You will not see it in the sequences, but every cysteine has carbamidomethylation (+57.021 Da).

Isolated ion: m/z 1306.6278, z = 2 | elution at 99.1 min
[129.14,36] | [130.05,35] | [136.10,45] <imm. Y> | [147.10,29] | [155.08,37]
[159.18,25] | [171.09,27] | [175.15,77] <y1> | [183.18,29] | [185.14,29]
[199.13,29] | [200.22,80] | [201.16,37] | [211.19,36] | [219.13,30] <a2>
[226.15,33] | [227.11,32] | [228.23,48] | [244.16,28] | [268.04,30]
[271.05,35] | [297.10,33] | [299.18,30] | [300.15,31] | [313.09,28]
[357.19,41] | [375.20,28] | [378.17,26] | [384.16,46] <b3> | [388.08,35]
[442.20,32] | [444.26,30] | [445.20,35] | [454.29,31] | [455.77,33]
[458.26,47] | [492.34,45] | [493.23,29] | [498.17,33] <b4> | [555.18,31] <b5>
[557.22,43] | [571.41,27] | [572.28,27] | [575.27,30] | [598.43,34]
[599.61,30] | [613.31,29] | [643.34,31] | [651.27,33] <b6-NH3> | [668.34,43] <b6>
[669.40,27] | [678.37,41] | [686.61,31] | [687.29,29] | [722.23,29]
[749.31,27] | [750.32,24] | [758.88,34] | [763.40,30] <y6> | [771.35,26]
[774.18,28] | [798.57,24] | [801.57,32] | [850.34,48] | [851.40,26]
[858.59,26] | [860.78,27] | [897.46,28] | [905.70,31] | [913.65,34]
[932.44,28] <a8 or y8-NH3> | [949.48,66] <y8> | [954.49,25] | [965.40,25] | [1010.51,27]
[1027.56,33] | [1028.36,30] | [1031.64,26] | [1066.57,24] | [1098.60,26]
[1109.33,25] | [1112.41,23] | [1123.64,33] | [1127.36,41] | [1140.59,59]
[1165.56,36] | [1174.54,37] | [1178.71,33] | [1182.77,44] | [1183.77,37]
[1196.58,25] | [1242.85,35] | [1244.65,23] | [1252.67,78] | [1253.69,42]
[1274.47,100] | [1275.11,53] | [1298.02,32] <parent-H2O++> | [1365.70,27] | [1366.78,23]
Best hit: M[Oxidation]VHNGIEYSDM[Oxidation]QLIGEAYQLLR (probable)
Formula: C113H178N30O37S2; Monoisotopic mass: 2611.2411 Da; Precursor error: -0.0 ppm; Matched intensity: 14%; Protein: 6-phosphogluconate dehydrogenase, decarboxylating (gnd, A0QYE7); Precursor neutral mass: 2611.241 Da; Order not shown by the fragments: M1-H3, E7-I14, G15-E16, A17-L21

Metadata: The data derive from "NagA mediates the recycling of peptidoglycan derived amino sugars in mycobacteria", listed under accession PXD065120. Sampled organism(s): Mycolicibacterium smegmatis. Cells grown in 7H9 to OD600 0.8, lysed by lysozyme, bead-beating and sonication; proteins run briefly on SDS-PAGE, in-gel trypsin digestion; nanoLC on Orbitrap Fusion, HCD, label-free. Sample details: material: whole cells; medium: Middlebrook 7H9; time: mid-exponential phase (OD600 0.8); genotype: nagA deletion mutant. Protease: trypsin. The mass spectrometer was Orbitrap Fusion. Low-resolution MS/MS; allow 0.5 m/z on fragment masses.